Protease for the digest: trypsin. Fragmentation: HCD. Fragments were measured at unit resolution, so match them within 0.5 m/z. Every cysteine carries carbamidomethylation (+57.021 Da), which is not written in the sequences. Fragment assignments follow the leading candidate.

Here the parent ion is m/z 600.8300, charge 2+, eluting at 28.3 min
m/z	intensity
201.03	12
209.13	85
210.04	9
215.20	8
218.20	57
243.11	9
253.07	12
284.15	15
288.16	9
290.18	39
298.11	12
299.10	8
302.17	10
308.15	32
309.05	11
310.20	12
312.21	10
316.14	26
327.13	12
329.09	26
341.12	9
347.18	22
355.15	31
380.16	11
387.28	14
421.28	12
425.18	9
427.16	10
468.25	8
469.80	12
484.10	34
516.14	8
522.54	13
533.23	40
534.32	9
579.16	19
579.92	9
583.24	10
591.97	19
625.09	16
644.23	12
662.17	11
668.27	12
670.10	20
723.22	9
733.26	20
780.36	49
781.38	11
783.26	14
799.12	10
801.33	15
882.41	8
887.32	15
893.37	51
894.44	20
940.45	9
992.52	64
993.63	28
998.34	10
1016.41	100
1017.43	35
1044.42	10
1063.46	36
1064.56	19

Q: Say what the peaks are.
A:
- 288.16: y2
- 723.22: y6
- 780.36: y7
- 893.37: y8
- 992.52: y9
- 1063.46: y10
- 209.13: b2
- 308.15: b3
- 421.28: b4
- 341.12: y3-H2O
- 290.18: b3-H2O
- 591.97: precursor-H2O++
- 781.38: y7 isotope
- 894.44: y8 isotope
- 993.63: y9 isotope
- 1064.56: y10 isotope

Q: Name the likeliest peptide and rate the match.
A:
1. HAVLGYSNALR	99%

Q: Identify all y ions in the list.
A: y2, y6, y7, y8, y9 and y10.

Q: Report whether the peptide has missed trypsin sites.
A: No site was missed.

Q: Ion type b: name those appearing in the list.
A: b2, b3 and b4.

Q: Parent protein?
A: Uncharacterized oxidoreductase YqjQ (yqjQ, P54554), residues 157 to 167.